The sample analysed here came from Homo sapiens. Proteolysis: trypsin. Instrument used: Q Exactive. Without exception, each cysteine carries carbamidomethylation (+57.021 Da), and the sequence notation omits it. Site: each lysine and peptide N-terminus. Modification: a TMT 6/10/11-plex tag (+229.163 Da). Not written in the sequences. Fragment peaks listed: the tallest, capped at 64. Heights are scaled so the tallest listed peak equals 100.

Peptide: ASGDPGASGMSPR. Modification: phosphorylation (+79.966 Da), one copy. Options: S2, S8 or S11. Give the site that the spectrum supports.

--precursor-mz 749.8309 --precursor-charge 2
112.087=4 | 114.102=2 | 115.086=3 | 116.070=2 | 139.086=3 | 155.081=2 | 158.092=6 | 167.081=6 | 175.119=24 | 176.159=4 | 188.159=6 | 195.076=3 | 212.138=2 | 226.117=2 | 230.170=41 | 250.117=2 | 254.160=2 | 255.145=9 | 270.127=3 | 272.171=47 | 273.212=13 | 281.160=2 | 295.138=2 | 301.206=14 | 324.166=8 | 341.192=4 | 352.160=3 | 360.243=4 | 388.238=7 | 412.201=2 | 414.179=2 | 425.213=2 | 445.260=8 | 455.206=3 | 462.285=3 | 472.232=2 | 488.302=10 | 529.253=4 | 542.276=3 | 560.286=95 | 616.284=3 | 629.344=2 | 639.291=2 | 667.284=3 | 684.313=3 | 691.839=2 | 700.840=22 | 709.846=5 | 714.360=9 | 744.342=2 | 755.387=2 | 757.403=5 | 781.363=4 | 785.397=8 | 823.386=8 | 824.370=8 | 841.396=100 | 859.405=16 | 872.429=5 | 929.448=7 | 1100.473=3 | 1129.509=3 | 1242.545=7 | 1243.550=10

Answer: S11 (ASGDPGASGMS(ph)PR). The modification must be on S11, not on S8, to fit b8 at 872.429 and b9 at 929.448. The observation of b3 at 445.260, b4 at 560.286 and b6 at 714.360 is consistent with S11 and inconsistent with S2.

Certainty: secure, 99%
Peak identities: immonium R-NH3 = 112.087; int(PG) = 155.081; y1-NH3 = 158.092; y1 = 175.119; int(PGA) = 226.117; cleaved tag = 230.170; y2-H2O = 254.160; y2-NH3 = 255.145; y2 = 272.171; a1 = 273.212; b1 = 301.206; y3-H3PO4 = 341.192; a2 = 360.243; b2 = 388.238; b3 = 445.260; y4-H3PO4 = 472.232; y5-H3PO4 = 529.253; b4-H2O = 542.276; b4 = 560.286; y6-H3PO4 = 616.284; prec-H3PO4^2 = 700.840; b6 = 714.360; y8-H3PO4 = 744.342; a7 = 757.403; b7 = 785.397; y9-H3PO4 = 841.396; b8 = 872.429; b9 = 929.448; y12-H3PO4 = 1100.473; b11-H3PO4 = 1129.509